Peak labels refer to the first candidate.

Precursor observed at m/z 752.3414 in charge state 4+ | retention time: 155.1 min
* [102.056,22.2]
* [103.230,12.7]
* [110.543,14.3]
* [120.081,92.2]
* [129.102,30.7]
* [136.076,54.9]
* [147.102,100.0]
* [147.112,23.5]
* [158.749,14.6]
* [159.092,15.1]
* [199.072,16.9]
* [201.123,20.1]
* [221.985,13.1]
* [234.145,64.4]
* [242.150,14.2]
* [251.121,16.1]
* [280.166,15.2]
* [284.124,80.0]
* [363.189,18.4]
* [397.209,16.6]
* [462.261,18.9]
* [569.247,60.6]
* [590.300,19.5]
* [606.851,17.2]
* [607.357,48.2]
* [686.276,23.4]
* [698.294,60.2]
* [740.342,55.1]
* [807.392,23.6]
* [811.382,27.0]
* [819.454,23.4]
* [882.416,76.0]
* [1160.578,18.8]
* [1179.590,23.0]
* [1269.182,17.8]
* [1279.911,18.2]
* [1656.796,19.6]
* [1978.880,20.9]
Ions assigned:
147.112  y(1)
234.145  y(2)
363.189  y(3)
462.261  y(4)
740.342  y(6)
811.382  y(7)
882.416  y(8)
1179.590  y(11)
590.300  y(11)²⁺
569.247  b(5)
698.294  b(6)
129.102  y(1)-H2O
201.123  SL internal
284.124  PAD internal
397.209  PADL internal
102.056  imm(E)
136.076  imm(Y)
Putative peptide: SHC[+57.0215]LAEVENDEM[+15.9949]PADLPSLAADYVESK (confidence 0.90)
Elemental formula: C126H196N32O49S2 | Calculated mass: 3005.3270 Da | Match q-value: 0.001 | Neutral mass: 3005.336 Da | Order not shown by the fragments: S1-A5, V7-L16, P17-L19, D22-Y23

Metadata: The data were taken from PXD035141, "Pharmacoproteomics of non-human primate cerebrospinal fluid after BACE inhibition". Origin (species): Macaca mulatta. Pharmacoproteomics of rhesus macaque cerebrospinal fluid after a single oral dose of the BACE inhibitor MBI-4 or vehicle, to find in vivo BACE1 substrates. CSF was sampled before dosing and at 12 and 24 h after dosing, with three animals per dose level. Proteolysis: trypsin. The mass spectrometer used was Q Exactive, with HCD as the fragmentation method.